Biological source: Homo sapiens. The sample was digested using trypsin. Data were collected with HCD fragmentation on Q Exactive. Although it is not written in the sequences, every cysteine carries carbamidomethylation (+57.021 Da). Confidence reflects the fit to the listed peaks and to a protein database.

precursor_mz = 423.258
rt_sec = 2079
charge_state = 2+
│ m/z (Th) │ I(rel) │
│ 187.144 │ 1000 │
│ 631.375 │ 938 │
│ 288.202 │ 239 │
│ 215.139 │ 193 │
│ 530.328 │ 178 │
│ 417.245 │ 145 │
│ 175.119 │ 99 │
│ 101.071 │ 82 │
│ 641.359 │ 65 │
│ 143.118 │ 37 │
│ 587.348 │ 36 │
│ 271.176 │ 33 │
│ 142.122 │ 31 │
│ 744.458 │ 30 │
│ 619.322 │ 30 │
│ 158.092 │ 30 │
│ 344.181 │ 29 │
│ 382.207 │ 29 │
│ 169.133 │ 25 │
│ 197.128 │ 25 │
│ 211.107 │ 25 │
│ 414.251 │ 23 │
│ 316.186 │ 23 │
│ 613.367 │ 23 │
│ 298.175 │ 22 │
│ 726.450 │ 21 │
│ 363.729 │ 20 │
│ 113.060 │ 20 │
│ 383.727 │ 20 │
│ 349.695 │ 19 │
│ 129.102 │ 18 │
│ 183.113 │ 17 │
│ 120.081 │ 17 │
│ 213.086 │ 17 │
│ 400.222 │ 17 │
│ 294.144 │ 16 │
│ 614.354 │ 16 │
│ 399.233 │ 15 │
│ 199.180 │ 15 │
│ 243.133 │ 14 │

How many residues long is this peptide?
7 residues.

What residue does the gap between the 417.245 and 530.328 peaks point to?
Spacing 113.083 -> leucine or isoleucine (L/I), residue mass 113.084.

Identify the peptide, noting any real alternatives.
TLTIELR (99%)

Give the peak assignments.
158.09 y1-NH3
175.12 y1
187.14 a2
197.13 b2-H2O
215.14 b2
243.13 int IE
271.18 y2-NH3
288.20 y2
298.18 b3-H2O
316.19 b3
344.18 int TIE
363.73 y6-H2O^2+
399.23 y3-H2O
400.22 y3-NH3
414.25 parent-H2O^2+
417.25 y3
530.33 y4
613.37 y5-H2O
614.35 y5-NH3
631.38 y5
726.45 y6-H2O
744.46 y6

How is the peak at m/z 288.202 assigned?
The ion y2 gives the peak at m/z 288.202; it corresponds to the last 2 residues (LR), charge 1+.

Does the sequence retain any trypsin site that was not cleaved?
Missed sites: 0.

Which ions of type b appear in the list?
b2 and b3.